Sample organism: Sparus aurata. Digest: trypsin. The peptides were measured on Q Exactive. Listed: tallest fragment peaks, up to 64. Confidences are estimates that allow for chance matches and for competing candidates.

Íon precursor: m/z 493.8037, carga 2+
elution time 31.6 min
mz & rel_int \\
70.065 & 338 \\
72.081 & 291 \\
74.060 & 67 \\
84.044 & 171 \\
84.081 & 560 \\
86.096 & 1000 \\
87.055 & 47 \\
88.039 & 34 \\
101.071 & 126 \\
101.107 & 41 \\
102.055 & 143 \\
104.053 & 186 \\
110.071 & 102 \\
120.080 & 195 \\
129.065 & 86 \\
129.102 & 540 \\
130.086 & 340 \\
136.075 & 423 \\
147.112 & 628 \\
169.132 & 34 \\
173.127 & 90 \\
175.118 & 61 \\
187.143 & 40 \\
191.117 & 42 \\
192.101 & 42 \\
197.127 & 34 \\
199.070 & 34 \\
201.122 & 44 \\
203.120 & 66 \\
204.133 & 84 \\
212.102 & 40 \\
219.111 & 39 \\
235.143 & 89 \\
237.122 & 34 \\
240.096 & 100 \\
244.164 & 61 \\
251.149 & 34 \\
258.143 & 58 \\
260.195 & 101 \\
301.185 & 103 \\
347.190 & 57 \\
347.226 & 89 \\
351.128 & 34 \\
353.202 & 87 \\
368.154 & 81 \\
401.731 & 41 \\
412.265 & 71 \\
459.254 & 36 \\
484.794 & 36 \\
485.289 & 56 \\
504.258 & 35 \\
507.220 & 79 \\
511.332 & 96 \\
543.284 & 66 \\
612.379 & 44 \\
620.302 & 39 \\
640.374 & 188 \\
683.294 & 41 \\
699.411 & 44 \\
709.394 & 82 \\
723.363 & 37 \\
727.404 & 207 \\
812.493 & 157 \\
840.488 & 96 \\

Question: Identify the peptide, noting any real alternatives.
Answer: RAALVESLK
Estimated probability: 0.98
Alternative assignments: none

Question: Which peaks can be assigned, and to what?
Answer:
- imm(V), 72.081
- imm(E-H2O), 84.044
- imm(K-NH3), 84.081
- imm(L/I), 86.096
- imm(K), 101.107
- imm(E), 102.055
- y(1)-H2O, 129.102
- y(1)-NH3, 130.086
- y(1), 147.112
- int SL-CO, 173.127
- int SL, 201.122
- y(2), 260.195
- y(3), 347.226
- b(4), 412.265
- parent-H2O^2, 484.794
- parent-NH3^2, 485.289
- b(5), 511.332
- a(6), 612.379
- b(6), 640.374
- a(7), 699.411
- b(7)-H2O, 709.394
- b(7), 727.404
- a(8), 812.493
- b(8), 840.488